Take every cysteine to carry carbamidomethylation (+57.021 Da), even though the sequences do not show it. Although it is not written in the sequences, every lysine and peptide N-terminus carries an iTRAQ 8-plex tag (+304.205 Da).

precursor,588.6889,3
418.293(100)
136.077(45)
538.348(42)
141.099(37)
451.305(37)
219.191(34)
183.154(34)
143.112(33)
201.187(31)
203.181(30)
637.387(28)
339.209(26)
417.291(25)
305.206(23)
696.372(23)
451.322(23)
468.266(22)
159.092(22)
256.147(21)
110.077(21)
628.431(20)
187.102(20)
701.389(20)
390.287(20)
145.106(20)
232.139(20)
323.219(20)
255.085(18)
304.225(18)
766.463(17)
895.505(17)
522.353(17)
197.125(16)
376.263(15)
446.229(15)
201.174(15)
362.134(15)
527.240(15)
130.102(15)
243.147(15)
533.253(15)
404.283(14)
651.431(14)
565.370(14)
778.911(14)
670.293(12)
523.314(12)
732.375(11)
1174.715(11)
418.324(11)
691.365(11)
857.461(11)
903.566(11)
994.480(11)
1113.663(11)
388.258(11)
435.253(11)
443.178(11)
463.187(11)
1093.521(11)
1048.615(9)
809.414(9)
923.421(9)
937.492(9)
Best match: IPLQIEDLSK - firm
Precursor error: -11.6 ppm
Share of listed intensity explained: 19%
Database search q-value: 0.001
Observed mass: 1763.045 Da
Order not fixed by the main ion series: P2-L3, Q4-I5
Annotation: 418.29: b1; 538.35: y2; 451.32: y1; 628.43: b3; 766.46: y4; 895.51: y5; 651.43: y3; 1113.66: b7

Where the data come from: The sample analysed here came from Arachis hypogaea. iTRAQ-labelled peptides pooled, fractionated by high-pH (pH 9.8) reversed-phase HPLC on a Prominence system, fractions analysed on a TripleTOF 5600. Experimental condition: run type: fraction series; material: shell; extract: high-pH reversed-phase peptide fraction; itraq channels: mixed treatment conditions. Protein cleavage by trypsin. Source instrument: TripleTOF 5600.